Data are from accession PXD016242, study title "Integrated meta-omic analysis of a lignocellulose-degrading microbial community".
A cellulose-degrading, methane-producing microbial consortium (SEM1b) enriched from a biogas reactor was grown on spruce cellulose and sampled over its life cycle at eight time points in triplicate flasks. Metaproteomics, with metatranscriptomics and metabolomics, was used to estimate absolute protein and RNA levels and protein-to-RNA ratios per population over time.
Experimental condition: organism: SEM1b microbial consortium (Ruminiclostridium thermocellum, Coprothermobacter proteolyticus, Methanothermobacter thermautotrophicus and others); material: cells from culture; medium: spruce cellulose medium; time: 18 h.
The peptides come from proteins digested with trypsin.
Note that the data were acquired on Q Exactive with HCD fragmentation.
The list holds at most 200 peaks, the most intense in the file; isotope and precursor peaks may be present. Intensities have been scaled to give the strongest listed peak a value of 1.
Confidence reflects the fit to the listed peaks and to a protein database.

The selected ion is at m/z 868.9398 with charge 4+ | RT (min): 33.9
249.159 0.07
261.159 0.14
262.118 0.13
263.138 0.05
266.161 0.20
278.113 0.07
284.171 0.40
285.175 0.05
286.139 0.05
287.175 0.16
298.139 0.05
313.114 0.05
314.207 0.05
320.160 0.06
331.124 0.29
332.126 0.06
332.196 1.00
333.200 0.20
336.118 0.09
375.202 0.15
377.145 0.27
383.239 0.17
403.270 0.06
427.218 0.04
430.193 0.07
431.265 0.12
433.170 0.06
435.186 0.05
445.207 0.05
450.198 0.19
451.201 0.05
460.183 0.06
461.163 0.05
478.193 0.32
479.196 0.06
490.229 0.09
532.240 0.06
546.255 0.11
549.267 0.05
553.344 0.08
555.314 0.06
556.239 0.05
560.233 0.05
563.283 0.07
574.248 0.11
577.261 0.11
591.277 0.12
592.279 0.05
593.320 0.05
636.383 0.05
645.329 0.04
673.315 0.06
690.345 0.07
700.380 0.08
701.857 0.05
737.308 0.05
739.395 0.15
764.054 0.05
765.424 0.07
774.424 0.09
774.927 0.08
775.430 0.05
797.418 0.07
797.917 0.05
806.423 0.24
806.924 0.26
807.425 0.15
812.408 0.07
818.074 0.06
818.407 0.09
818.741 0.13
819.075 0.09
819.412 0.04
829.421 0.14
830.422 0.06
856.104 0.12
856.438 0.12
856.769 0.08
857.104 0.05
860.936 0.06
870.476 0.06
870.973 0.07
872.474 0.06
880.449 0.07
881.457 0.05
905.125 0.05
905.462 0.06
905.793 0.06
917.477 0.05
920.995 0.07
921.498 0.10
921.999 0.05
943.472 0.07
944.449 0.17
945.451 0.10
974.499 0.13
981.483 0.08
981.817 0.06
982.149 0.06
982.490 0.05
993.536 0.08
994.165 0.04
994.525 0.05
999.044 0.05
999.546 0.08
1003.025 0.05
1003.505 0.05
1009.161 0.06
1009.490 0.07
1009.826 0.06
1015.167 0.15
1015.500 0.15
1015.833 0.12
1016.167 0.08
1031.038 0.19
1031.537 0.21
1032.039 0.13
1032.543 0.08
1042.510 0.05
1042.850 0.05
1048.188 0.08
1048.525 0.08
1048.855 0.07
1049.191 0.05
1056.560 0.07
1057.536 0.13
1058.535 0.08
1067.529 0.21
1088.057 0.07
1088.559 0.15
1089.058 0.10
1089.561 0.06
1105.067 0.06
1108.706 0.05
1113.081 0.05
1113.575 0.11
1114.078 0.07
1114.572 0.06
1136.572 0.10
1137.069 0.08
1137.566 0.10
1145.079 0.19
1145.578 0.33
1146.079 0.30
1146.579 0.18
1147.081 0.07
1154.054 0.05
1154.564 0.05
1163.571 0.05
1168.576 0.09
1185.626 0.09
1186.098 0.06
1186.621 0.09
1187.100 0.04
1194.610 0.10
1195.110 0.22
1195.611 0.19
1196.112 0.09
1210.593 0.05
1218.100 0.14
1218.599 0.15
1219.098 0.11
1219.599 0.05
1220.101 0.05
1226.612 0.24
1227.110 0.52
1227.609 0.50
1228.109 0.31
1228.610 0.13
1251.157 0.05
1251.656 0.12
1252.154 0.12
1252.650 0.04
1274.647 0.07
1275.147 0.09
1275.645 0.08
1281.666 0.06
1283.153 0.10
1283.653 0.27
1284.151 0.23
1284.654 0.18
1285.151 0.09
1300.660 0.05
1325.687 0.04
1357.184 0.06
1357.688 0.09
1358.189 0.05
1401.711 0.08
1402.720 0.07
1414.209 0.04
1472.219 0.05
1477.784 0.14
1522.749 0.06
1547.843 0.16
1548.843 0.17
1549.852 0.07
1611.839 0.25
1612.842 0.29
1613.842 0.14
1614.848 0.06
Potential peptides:
1. AFIVTDNFLYNNGYTKPITDKLDEM(ox)GIVHK, probability 99%
Mods: oxidation on M25; Elemental formula: C158H242N38O48S; Precursor mass error: -2.4 ppm; Matched intensity: 68%; Bonds covered: 19 of 29; Order not fixed by the main ion series: A1-I3, T5-F8, G13-Y14, T15-K16, P17-I18, G26-I27, H29-K30
Ions assigned: y2-H2O = 266.161, y2 = 284.171, y2 isotope = 285.175, internal TDN-H2O = 313.114, internal IVT = 314.207, internal TDN = 331.124, internal TDN isotope = 332.126, b3 = 332.196, b3 isotope = 333.200, internal NFL = 375.202, internal DNF = 377.145, y3 = 383.239, a4 = 403.270, internal PITD = 427.218, internal VTDN = 430.193, b4 = 431.265, internal TDNF = 478.193, internal TDNF isotope = 479.196, internal DNFL = 490.229, y5 = 553.344, internal PITDK = 555.314, y10 2+ = 593.320, y6-CH4SO = 636.383, y6 = 700.380, y7-CH4SO = 765.424, y14-CH4SO 2+ = 774.424, y14-CH4SO 2+ isotope = 774.927, y14-CH4SO 2+ 2nd isotope = 775.430, y14-H2O 2+ = 797.418, y14-H2O 2+ isotope = 797.917, y14 2+ = 806.423, y14 2+ isotope = 806.924, y14 2+ 2nd isotope = 807.425, y21 3+ = 818.074, y21 3+ isotope = 818.407, y21 3+ 2nd isotope = 818.741, y21 3+ 3rd isotope = 819.075, y7 = 829.421, y7 isotope = 830.422, y8-CH4SO = 880.449, y8-CH4SO isotope = 881.457, y16 2+ = 920.995, y16 2+ isotope = 921.498, y16 2+ 2nd isotope = 921.999, y8 = 944.449, y8 isotope = 945.451, y9-CH4SO = 993.536, y18-CH4SO 2+ = 999.044, y18-CH4SO 2+ isotope = 999.546, y18 2+ = 1031.038, y18 2+ isotope = 1031.537, y18 2+ 2nd isotope = 1032.039, y18 2+ 3rd isotope = 1032.543, y9 = 1057.536, y9 isotope = 1058.535, y19 2+ = 1088.057, y19 2+ isotope = 1088.559, y19 2+ 2nd isotope = 1089.058, y19 2+ 3rd isotope = 1089.561, y20-CH4SO 2+ = 1113.081, y20-CH4SO 2+ isotope = 1113.575, y20-CH4SO 2+ 2nd isotope = 1114.078, y20-CH4SO 2+ 3rd isotope = 1114.572, y20-NH3 2+ = 1136.572, y20-NH3 2+ isotope = 1137.069, y20-NH3 2+ 2nd isotope = 1137.566, y20 2+ = 1145.079, y20 2+ isotope = 1145.578, y20 2+ 2nd isotope = 1146.079, y20 2+ 3rd isotope = 1146.579, y10 = 1185.626, y10 isotope = 1186.621, y21-CH4SO 2+ = 1194.610, y21-CH4SO 2+ isotope = 1195.110, y21-CH4SO 2+ 2nd isotope = 1195.611, y21-CH4SO 2+ 3rd isotope = 1196.112, y21-NH3 2+ = 1218.100, y21-NH3 2+ isotope = 1218.599, y21-NH3 2+ 2nd isotope = 1219.098, y21-NH3 2+ 3rd isotope = 1219.599, y21 2+ = 1226.612, y21 2+ isotope = 1227.110, y21 2+ 2nd isotope = 1227.609, y21 2+ 3rd isotope = 1228.109, y22-CH4SO 2+ = 1251.157, y22-CH4SO 2+ isotope = 1251.656, y22-CH4SO 2+ 2nd isotope = 1252.154, y22-CH4SO 2+ 3rd isotope = 1252.650, y22-NH3 2+ = 1274.647, y22-NH3 2+ isotope = 1275.147, y22-NH3 2+ 2nd isotope = 1275.645, y22 2+ = 1283.153, y22 2+ isotope = 1283.653, y22 2+ 2nd isotope = 1284.151, y22 2+ 3rd isotope = 1284.654, y11 = 1300.660, y12 = 1401.711, y12 isotope = 1402.720, y14-CH4SO = 1547.843, y14-CH4SO isotope = 1548.843, y14-CH4SO 2nd isotope = 1549.852, y14 = 1611.839, y14 isotope = 1612.842, y14 2nd isotope = 1613.842, y14 3rd isotope = 1614.848